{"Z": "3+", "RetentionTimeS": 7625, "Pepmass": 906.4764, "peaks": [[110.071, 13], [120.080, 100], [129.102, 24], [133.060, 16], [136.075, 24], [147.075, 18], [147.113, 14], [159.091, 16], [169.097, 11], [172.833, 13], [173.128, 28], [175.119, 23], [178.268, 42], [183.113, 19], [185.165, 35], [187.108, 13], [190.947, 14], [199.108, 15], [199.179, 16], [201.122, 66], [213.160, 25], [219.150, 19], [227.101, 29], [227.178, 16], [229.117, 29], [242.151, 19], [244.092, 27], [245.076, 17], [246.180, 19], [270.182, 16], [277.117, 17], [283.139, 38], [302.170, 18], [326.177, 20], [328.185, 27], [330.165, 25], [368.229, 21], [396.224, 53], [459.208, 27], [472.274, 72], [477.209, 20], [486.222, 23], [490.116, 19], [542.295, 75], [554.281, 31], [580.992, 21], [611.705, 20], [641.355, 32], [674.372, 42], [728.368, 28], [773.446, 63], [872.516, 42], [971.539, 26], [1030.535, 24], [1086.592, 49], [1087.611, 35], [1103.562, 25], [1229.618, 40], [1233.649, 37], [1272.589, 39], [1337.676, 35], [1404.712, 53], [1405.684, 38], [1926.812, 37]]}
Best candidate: TVTPEISSDVNEFVLDVVVTTPEVK
Confidence: 90%
Modified residues: none | Monoisotopic mass: 2716.4059 Da | Matched intensity: 37% | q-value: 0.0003 | Measured neutral mass: 2716.407 Da | Specificity: one end was not made by the enzyme
Peaks accounted for:
* 120.080 = Imm-F
* 129.102 = y1-H2O
* 147.113 = y1
* 173.128 = a2
* 183.113 = b2-H2O
* 201.122 = b2
* 246.180 = y2
* 302.170 = b3
* 328.185 = VLD internal
* 330.165 = EIS internal
* 472.274 = y4
* 641.355 = b6
* 674.372 = y6
* 773.446 = y7
* 872.516 = y8
* 1030.535 = y19-NH3++
* 1086.592 = y10
* 1272.589 = b12

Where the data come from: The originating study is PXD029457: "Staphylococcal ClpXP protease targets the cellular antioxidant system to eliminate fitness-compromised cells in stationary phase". The sample was prepared from Staphylococcus aureus. The peptides result from digestion with trypsin. Acquired on Orbitrap Fusion Lumos.